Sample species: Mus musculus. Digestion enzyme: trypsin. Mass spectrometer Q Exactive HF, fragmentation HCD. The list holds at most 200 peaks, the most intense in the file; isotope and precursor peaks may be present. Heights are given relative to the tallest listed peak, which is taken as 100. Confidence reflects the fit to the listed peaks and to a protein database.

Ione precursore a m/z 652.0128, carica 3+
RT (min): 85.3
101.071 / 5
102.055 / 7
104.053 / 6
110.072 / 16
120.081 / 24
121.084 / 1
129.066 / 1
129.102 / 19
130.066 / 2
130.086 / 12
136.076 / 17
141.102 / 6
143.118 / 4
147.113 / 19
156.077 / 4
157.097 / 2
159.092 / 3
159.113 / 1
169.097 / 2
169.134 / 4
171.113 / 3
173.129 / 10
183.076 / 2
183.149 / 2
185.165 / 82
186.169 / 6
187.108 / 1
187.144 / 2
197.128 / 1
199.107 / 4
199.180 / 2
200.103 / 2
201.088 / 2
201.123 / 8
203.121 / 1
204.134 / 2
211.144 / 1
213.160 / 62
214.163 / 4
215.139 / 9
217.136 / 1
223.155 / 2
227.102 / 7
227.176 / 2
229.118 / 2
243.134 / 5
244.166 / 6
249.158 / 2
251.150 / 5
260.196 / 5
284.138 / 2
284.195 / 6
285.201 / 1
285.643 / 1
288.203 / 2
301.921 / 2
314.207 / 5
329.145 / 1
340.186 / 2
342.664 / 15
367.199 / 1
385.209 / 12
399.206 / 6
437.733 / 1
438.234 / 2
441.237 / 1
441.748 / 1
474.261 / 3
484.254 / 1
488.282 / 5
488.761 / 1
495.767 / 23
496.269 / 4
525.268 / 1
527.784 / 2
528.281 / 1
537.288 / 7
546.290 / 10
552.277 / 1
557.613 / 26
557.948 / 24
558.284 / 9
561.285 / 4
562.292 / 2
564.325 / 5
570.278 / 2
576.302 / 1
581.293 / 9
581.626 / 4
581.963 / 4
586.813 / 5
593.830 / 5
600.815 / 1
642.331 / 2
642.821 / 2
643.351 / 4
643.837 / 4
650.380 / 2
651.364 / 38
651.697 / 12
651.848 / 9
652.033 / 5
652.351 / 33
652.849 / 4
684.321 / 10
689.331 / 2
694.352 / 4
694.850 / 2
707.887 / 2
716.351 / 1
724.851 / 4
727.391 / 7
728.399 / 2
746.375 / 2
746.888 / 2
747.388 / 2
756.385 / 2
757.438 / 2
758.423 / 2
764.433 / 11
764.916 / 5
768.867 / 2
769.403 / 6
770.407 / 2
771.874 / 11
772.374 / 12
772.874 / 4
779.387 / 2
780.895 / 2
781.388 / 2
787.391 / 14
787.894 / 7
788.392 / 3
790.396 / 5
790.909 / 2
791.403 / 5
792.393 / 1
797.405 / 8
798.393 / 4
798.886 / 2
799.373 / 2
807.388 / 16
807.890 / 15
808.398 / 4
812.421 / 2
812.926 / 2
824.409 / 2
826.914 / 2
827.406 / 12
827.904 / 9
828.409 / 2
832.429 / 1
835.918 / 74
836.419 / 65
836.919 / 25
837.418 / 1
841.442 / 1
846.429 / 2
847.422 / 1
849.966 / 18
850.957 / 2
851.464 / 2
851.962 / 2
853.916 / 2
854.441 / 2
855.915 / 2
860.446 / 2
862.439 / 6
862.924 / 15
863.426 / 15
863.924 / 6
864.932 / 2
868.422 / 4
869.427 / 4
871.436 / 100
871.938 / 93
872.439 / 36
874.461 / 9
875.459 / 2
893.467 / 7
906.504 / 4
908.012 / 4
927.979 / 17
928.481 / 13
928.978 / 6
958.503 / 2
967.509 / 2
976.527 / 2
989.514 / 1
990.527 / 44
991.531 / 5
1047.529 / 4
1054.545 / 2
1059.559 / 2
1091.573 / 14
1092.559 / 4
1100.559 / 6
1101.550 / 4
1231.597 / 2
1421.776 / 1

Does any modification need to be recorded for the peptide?
No, none.

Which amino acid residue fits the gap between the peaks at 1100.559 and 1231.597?
The distance between the peaks is 131.038, which fits the residue mass of methionine (M), 131.040.

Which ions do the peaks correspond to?
871.436 [y13^2], 871.938 [y13^2 M+1], 185.165 [a2], 835.918 [y12^2], 836.419 [y12^2 M+1], 213.160 [b2], 872.439 [y13^2 M+2], 557.613 [y12^3], 836.919 [y12^2 M+2], 557.948 [y12^3 M+1], 120.081 [immonium F], 147.113 [y1], 129.102 [y1-H2O], 136.076 [immonium Y], 927.979 [y14^2], 863.426 [y13-NH3^2 M+1], 862.924 [y13-NH3^2], 787.391 [y11^2], 928.481 [y14^2 M+1], 827.406 [y12-NH3^2], 130.086 [y1-NH3], 581.293 [y13^3], 558.284 [y12^3 M+2], 874.461 [y6], 827.904 [y12-NH3^2 M+1], 727.391 [y5], 102.055 [immonium E], 787.894 [y11^2 M+1], 227.102 [internal PE], 862.439 [y13-H2O^2], 1100.559 [y8], 284.195 [b3], 186.169 [a2 M+1], 141.102 [internal AP-CO], 863.924 [y13-NH3^2 M+2], 928.978 [y14^2 M+2], 104.053 [immonium M], 564.325 [y4], 199.107 [internal PE-CO], 694.352 [y10^2], 214.163 [b2 M+1], 581.963 [y13^3 M+2], 581.626 [y13^3 M+1], 159.092 [immonium W], 788.392 [y11^2 M+2], 169.097 [internal AP], 826.914 [y12-H2O^2], 1231.597 [y9], 875.459 [y6 M+1], 694.850 [y10^2 M+1], 728.399 [y5 M+1], 284.138 [internal PW], 828.409 [y12-NH3^2 M+2], 285.201 [b3 M+1], 437.733 [y6^2], 837.418 [y12^2 M+3], 121.084 [immonium F M+1]

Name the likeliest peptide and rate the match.
VIAPWRMPEFYNRFK
Match probability: 99%
Another precursor seems to contribute: FRHENIIGINDIIRAPTIEQMK (4+, m/z 652.86): 441.237 [b3], 570.278 [b4], 684.321 [b5], 797.405 [b6], 967.509 [b8]